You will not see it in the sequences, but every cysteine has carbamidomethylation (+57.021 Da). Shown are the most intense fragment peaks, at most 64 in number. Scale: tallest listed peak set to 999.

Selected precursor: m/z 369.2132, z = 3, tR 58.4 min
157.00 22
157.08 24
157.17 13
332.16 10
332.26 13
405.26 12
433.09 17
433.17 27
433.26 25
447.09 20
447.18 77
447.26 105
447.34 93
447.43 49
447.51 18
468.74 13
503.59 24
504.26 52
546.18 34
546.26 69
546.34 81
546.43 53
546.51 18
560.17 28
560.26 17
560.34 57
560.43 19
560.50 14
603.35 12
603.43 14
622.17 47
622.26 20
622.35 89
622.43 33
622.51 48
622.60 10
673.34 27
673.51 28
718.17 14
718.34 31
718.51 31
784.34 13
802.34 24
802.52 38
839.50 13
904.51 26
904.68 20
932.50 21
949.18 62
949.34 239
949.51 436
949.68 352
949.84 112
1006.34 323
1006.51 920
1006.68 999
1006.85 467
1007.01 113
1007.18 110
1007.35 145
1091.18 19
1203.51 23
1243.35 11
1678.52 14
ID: VGFEIIN[Deamidated]GKK
Reliability: 0.99
Competing matches: none
Molecular formula: C51H84N12O15
Precursor mass error: -0.1 ppm
Matched intensity: 32%
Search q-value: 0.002
Protein match: Large ribosomal subunit protein uL24 (rplX, Q6MSN6)
Protein positions: 84-93
Observed mass: 1104.618 Da
Annotated peaks:
157.08: b2
433.17: b4
447.26: y4
504.26: y9^2
546.34: b5
560.34: y5
673.51: y6
802.52: y7
932.50: y8-17
949.51: y8
1006.68: y9

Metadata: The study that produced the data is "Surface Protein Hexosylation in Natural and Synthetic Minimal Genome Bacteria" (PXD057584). Species in the dataset: Mycoplasmoides genitalium G37 and Mycoplasma mycoides subsp. capri str. GM12. The study tests whether the surface protein hexosylation system, which uses hexoses cleaved from exogenous oligosaccharides, is conserved in minimal-genome mycoplasmas, including the synthetic minimal bacterium JCVI-Syn3A. Membrane-enriched proteins were digested and analysed by LC-MS/MS to find hexosylated peptides and sites. The sample: strain: JCVI-Syn3A; material: membrane-enriched cell fraction; genotype: synthetic minimal genome; medium: SP4 medium with 3 mg/mL maltose; time: stationary phase; extract: trypsin/Lys-C digest, C18 cleanup. The protease here was trypsin. Instrument for these spectra: LTQ Orbitrap Velos Pro. Fragment tolerance: 0.5 m/z.